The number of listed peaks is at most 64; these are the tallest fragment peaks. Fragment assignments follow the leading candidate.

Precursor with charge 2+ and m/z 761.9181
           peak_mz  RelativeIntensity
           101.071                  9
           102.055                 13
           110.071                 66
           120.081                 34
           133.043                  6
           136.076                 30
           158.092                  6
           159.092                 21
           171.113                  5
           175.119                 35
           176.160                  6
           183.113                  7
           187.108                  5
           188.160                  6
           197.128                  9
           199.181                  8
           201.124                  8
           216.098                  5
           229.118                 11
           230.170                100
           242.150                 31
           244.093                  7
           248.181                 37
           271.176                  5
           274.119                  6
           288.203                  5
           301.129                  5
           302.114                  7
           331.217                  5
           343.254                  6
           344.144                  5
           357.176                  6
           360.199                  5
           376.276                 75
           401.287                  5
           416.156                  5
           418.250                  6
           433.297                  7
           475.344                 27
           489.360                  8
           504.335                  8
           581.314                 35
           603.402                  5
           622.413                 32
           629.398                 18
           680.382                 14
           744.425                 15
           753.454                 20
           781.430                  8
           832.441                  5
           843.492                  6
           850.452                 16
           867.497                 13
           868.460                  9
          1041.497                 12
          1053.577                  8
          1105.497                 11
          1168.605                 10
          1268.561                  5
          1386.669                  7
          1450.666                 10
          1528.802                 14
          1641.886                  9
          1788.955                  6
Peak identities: y1 at 376.276; y2 at 475.344; y3 at 622.413; y4 at 753.454; y5 at 867.497; y6 at 1053.577; y7 at 1168.605; b3 at 242.150; a2 at 101.071; DWN internal at 416.156; imm(F) at 120.081; imm(W) at 159.092; cleaved tag at 230.170
Proposed peptide: AGLIDWNMFVK[TMT6plex], probability 99%
Mods: a TMT 6/10/11-plex tag on K11 | Theoretical neutral mass: 1521.8217 Da | Share of listed intensity explained: 41% | Bonds covered: 8 of 10 | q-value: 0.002 | Source protein: Periplakin (PPL, O60437) | Measured neutral mass: 1521.822 Da

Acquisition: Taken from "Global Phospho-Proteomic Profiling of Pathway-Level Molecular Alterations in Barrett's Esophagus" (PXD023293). Sample origin: Homo sapiens. Sample conditions: material: esophageal biopsy; multiplexed: Barrett's esophagus, paired adjacent normal and non-Barrett's control biopsies. Digestion of the proteins employed trypsin. Instrument for these spectra: Q Exactive HF-X. The peak lists were processed by MaxQuant, which moves fragments of known charge to their 1+ m/z.